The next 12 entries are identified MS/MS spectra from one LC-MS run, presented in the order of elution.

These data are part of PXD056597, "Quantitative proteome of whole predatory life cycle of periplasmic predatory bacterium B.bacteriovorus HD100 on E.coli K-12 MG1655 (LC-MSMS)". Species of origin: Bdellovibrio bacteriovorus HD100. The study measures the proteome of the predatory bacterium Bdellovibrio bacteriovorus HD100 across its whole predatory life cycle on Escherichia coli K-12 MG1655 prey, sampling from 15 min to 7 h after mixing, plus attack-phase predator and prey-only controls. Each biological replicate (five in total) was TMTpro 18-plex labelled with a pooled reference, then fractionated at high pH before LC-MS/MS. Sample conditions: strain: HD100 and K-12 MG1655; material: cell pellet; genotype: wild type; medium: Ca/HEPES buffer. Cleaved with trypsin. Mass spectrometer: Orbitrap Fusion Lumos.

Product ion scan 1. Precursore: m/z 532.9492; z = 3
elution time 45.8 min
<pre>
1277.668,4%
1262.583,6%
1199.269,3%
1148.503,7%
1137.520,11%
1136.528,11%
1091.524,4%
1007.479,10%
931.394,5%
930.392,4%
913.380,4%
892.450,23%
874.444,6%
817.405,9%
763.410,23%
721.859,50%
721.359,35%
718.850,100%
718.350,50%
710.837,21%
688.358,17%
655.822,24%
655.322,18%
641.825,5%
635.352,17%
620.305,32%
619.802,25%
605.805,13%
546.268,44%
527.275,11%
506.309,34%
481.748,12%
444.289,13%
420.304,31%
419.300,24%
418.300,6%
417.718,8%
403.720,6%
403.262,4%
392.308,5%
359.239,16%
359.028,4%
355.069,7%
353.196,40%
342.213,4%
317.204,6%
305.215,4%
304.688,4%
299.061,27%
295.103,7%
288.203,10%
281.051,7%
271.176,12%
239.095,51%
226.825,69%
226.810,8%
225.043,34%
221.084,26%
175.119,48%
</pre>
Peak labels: 175.119 [y1], 288.203 [y2], 359.239 [y3], 506.309 [y4], 635.352 [y5], 763.410 [y6], 892.450 [y7], 1007.479 [y8], 1136.528 [y9], 353.196 [b3++], 417.718 [b4++], 481.748 [b5++], 1091.524 [b6], 546.268 [b6++], 619.802 [b7++], 655.322 [b8++], 271.176 [y2-NH3], 342.213 [y3-NH3], 874.444 [y7-H2O], 688.358 [b3-NH3], 817.405 [b4-NH3], 527.275 [parent-NH3+++], 305.215 [cleaved tag], 620.305 [b7++ isotope], 655.822 [b8++ isotope]
Assignment: (tmtpro)-REDEQEFALR (99%)
Chemical formula: C62[13C]7H110N18[15N]2O23 | Mass error: +1.8 ppm | Order not shown by the fragments: none

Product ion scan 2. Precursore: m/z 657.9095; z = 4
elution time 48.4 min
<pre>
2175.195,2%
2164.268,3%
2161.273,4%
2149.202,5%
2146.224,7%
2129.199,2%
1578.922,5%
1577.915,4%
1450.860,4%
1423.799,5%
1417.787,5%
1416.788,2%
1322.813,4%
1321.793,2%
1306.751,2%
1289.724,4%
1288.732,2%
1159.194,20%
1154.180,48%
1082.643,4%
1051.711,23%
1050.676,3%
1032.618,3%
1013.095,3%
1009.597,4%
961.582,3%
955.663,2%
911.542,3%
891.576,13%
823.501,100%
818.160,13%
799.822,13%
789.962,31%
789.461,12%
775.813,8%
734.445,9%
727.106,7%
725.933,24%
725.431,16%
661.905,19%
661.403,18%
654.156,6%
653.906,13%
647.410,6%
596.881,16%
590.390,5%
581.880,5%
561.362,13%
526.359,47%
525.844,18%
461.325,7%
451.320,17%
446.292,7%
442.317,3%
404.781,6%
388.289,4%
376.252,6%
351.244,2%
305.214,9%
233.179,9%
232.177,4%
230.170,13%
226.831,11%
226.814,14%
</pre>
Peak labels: 451.320 [y1], 442.317 [y2++], 1051.711 [y4], 526.359 [y4++], 351.244 [y4+++], 590.390 [y5++], 376.252 [b1], 404.781 [b2++], 461.325 [b3++], 1050.676 [b4], 525.844 [b4++], 561.362 [b5++], 596.881 [b6++], 1321.793 [b7], 661.403 [b7++], 725.431 [b8++], 1577.915 [b9], 789.461 [b9++], 581.880 [y5-NH3++], 2161.273 [b12-NH3], 305.214 [cleaved tag], 661.905 [b7++ isotope], 725.933 [b8++ isotope], 1578.922 [b9 isotope]
Assignment: (tmtpro)-AK(tmtpro)IEAAEQQPAK(tmtpro)K(tmtpro) (99%)
Chemical formula: C93[13C]28H206N22[15N]8O32 | Mass error: -1.1 ppm | Order not shown by the fragments: P10-A11

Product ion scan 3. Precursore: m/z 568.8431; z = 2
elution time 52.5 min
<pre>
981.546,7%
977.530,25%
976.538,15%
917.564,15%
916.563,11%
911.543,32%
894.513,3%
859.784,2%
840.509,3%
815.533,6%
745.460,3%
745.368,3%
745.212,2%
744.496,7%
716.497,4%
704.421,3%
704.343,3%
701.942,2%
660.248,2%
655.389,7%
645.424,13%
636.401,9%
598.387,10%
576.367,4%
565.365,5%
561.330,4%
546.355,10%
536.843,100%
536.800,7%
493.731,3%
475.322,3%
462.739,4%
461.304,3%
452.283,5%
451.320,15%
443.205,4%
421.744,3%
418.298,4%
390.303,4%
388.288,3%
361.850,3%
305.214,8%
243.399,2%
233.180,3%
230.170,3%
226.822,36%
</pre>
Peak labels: 418.298 [b1], 475.322 [b2], 546.355 [b3], 645.424 [b4], 744.496 [b5], 815.533 [b6], 655.389 [y7-CH4SO], 390.303 [a1], 716.497 [a5], 536.843 [parent-CH4SO++], 305.214 [cleaved tag]
Assignment: (tmtpro)-IGAVVAM(ox)R (90%)
Chemical formula: C43[13C]7H90N12[15N]2O13S | Mass error: +0.7 ppm | Order not shown by the fragments: M7-R8

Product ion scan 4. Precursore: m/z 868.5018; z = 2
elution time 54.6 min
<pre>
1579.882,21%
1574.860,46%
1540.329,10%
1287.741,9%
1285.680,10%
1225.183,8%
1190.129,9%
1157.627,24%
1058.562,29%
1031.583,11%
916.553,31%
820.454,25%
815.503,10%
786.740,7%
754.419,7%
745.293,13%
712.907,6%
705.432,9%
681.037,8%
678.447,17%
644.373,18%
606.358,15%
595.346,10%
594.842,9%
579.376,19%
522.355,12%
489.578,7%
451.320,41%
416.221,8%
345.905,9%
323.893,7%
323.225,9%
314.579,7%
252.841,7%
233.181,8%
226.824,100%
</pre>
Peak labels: 451.320 [y1], 579.376 [y2], 678.447 [y3], 815.503 [y4], 916.553 [y5], 1031.583 [y6], 606.358 [b3], 705.432 [b4], 820.454 [b5], 1058.562 [b7], 1157.627 [b8], 1285.680 [b9]
Assignment: (tmtpro)-GPFVDTHVQK(tmtpro) (99%)
Chemical formula: C67[13C]14H128N16[15N]4O21 | Mass error: -1.4 ppm | Order not shown by the fragments: G1-F3

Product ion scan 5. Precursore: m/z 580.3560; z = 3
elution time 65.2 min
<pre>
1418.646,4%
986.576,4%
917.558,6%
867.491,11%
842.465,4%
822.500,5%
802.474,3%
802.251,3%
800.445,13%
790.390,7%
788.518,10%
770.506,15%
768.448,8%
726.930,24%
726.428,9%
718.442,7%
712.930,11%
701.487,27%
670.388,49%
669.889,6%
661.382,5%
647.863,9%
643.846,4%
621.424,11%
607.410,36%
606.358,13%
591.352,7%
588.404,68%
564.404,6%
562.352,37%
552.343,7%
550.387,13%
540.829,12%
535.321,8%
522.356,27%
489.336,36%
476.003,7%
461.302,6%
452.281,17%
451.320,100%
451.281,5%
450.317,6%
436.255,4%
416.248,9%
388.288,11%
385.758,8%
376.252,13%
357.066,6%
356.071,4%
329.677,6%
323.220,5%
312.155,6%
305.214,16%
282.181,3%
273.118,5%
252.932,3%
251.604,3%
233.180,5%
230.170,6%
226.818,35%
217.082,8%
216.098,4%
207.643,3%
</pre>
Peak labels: 451.320 [y1], 550.387 [y2], 607.410 [y3], 822.500 [y5], 376.252 [b1], 489.336 [b2], 588.404 [b3], 701.487 [b4], 788.518 [b5], 917.558 [b6], 718.442 [y4-NH3], 770.506 [b5-H2O], 986.576 [b7-H2O], 216.098 [int SQ], 217.082 [int SE], 273.118 [int SQG], 305.214 [cleaved tag]
Assignment: (tmtpro)-ALVLSESQGVK(tmtpro) (99%)
Chemical formula: C65[13C]14H137N15[15N]4O23 | Mass error: -1.4 ppm | Order not shown by the fragments: S7-Q8

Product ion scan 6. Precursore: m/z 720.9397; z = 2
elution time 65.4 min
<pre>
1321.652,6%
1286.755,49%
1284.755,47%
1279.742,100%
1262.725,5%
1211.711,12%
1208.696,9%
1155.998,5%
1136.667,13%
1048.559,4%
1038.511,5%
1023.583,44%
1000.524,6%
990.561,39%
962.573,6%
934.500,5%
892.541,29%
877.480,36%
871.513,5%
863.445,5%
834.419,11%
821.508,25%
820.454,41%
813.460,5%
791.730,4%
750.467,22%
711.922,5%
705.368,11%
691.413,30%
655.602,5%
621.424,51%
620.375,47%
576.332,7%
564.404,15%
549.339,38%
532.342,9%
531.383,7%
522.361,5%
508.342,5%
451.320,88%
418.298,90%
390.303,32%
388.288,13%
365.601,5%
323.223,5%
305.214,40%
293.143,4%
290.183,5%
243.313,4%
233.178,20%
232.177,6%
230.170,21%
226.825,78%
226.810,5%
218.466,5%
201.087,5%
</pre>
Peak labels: 451.320 [y1], 564.404 [y2], 621.424 [y3], 750.467 [y4], 821.508 [y5], 892.541 [y6], 1023.583 [y7], 418.298 [b1], 549.339 [b2], 620.375 [b3], 691.413 [b4], 820.454 [b5], 877.480 [b6], 990.561 [b7], 390.303 [a1], 201.087 [int AE], 305.214 [cleaved tag]
Assignment: (tmtpro)-IMAAEGIK(tmtpro) (99%)
Chemical formula: C52[13C]14H115N11[15N]4O17S | Mass error: -1.3 ppm | Order not shown by the fragments: none

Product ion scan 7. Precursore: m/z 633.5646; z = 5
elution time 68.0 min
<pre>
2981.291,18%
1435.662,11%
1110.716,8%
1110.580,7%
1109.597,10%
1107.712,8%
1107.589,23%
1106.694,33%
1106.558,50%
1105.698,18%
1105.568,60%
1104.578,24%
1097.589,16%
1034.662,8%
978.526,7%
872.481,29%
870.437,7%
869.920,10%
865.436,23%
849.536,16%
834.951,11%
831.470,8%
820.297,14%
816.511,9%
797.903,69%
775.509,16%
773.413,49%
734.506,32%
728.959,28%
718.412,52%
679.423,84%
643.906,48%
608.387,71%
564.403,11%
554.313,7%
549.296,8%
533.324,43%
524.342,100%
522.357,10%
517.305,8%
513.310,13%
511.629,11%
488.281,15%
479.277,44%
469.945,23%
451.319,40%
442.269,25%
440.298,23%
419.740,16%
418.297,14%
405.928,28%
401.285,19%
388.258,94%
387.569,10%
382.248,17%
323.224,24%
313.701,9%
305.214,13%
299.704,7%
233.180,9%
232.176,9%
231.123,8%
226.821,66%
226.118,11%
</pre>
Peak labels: 451.319 [y1], 522.357 [y2], 226.821 [y3+++], 775.509 [y4], 388.258 [y4++], 797.903 [y11++], 440.298 [b3++], 524.342 [b5++], 608.387 [b7++], 643.906 [b8++], 679.423 [b9++], 728.959 [b10++], 305.214 [cleaved tag]
Assignment: (tmtpro)-K(tmtpro)AAPAPAAAVIPFDTDEDPRAK(tmtpro) (99%)
Chemical formula: C124[13C]21H234N30[15N]6O41 | Mass error: +0.2 ppm | Order not shown by the fragments: K1-A3, P4-A5, P6-A7, P12-D18

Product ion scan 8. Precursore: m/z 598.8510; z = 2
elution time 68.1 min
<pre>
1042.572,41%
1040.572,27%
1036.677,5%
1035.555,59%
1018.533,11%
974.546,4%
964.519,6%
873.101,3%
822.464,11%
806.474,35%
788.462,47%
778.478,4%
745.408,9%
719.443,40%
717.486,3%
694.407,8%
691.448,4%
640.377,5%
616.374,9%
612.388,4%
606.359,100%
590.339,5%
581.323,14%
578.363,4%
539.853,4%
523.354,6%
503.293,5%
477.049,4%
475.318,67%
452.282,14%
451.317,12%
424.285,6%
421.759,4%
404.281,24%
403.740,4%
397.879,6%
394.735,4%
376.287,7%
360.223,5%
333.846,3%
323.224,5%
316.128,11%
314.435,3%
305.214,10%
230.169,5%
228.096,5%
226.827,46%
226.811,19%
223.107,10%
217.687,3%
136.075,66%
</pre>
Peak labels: 503.293 [y4], 616.374 [y5], 745.408 [y6], 452.282 [b1], 581.323 [b2], 694.407 [b3], 822.464 [b4], 424.285 [a1], 590.339 [parent-NH3++], 305.214 [cleaved tag]
Assignment: (tmtpro)-FELQLSR (90%)
Chemical formula: C48[13C]7H90N12[15N]2O15 | Mass error: -0.9 ppm | Order not shown by the fragments: L5-R7

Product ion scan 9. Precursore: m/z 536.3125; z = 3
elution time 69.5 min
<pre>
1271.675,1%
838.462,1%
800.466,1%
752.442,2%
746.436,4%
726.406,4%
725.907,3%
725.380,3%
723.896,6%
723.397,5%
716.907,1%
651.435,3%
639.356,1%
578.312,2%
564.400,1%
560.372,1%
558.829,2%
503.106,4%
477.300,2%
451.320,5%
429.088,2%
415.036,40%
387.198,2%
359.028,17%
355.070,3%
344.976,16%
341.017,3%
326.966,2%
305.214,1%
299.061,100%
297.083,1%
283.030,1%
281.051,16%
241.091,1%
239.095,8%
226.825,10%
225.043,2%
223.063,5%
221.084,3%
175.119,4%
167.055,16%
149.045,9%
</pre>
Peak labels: 175.119 [y1], 387.198 [y3], 558.829 [y9++], 578.312 [b3], 725.380 [b4], 838.462 [b5], 716.907 [b10++], 639.356 [y5-NH3], 752.442 [y6-NH3], 305.214 [cleaved tag]
Assignment: (tmtpro)-GESFLLLRPDR (90%)
Chemical formula: C66[13C]7H120N18[15N]2O20 | Mass error: -0.4 ppm | Order not shown by the fragments: G1-E2, L6-R8, P9-D10

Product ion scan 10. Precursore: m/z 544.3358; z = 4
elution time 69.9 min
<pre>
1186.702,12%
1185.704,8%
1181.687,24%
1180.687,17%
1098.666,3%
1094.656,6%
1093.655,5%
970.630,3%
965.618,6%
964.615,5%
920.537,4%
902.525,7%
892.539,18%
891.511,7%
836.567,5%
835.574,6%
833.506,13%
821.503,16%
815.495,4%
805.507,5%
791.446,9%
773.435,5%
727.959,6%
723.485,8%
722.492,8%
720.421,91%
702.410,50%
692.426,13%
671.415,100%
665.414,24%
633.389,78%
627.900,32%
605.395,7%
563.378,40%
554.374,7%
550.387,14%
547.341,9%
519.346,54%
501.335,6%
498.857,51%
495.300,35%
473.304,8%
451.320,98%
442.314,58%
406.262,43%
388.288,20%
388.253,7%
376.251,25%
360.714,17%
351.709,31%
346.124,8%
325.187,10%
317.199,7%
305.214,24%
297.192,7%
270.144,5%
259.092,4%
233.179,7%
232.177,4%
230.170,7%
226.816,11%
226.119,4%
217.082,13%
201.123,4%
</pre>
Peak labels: 451.320 [y1], 442.314 [y2++], 498.857 [y3++], 563.378 [y4++], 627.900 [y5++], 671.415 [y6++], 727.959 [y7++], 406.262 [b1], 519.346 [b2], 633.389 [b3], 720.421 [b4], 833.506 [b5], 920.537 [b6], 554.374 [y4-H2O++], 501.335 [b2-H2O], 702.410 [b4-H2O], 815.495 [b5-H2O], 902.525 [b6-H2O], 605.395 [a3], 692.426 [a4], 805.507 [a5], 892.539 [a6], 201.123 [int SL], 217.082 [int SE], 259.092 [int EE], 346.124 [int SEE], 305.214 [cleaved tag]
Assignment: (tmtpro)-TLNSLSEELK(tmtpro)K(tmtpro) (99%)
Chemical formula: C78[13C]21H171N17[15N]6O29 | Mass error: +0.1 ppm | Order not shown by the fragments: none

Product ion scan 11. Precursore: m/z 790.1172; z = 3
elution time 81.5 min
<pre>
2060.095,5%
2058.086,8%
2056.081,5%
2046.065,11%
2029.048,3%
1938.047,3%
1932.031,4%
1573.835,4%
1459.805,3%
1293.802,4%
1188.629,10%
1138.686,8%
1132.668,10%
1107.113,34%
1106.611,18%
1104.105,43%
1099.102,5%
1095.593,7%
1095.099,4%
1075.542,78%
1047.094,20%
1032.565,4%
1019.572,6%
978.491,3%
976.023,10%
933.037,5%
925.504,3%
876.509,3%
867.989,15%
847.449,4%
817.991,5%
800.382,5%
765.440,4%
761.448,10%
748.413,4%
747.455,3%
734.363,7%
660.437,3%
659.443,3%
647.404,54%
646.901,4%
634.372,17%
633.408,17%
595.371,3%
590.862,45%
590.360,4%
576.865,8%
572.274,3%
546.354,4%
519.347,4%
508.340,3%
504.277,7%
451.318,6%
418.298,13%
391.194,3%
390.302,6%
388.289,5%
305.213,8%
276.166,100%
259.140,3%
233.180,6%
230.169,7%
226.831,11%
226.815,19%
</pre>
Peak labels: 276.166 [y2], 391.194 [y3], 504.277 [y4], 734.363 [y6], 847.449 [y7], 978.491 [y8], 1075.542 [y9], 1188.629 [y10], 867.989 [y12++], 925.504 [y13++], 976.023 [y14++], 418.298 [b1], 519.347 [b2], 634.372 [b3], 748.413 [b4], 590.862 [b5++], 1293.802 [b6], 647.404 [b6++], 761.448 [b8++], 817.991 [b9++], 933.037 [b11++], 1047.094 [b13++], 259.140 [y2-NH3], 390.302 [a1], 572.274 [int PMLTE], 660.437 [int NK(tmtpro)I], 305.213 [cleaved tag]
Assignment: (tmtpro)-LTDNK(tmtpro)IPMLTELDTR (99%)
Chemical formula: C91[13C]14H180N22[15N]4O32S | Mass error: -1.3 ppm | Order not shown by the fragments: T10-E11, T14-R15

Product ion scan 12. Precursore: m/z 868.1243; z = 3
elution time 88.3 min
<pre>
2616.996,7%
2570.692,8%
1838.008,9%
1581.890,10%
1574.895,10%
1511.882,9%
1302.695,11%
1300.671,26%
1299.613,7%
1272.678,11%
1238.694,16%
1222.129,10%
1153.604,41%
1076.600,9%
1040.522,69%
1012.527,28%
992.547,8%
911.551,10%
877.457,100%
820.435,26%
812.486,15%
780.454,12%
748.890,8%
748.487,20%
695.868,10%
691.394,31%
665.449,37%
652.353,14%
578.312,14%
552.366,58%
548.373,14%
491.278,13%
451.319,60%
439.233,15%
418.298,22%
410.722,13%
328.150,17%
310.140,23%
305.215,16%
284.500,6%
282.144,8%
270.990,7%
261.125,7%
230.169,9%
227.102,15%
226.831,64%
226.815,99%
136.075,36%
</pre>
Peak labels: 451.319 [y1], 552.366 [y2], 665.449 [y3], 812.486 [y4], 1076.600 [y6], 1302.695 [y8], 491.278 [b2], 578.312 [b3], 691.394 [b4], 820.435 [b5], 877.457 [b6], 1040.522 [b7], 1153.604 [b8], 1300.671 [b9], 748.487 [y4-CH4SO], 911.551 [y5-CH4SO], 1238.694 [y8-CH4SO], 1012.527 [a7], 1272.678 [a9], 227.102 [int PE], 261.125 [int M(ox)L], 310.140 [int PET-H2O], 328.150 [int PET], 136.075 [Imm-Y], 305.215 [cleaved tag]
Assignment: (tmtpro)-ADSLEGYLFPETYM(ox)LTK(tmtpro) (99%)
Chemical formula: C107[13C]14H186N20[15N]4O36S | Mass error: -0.9 ppm | Order not shown by the fragments: A1-D2, P10-E11, T12-Y13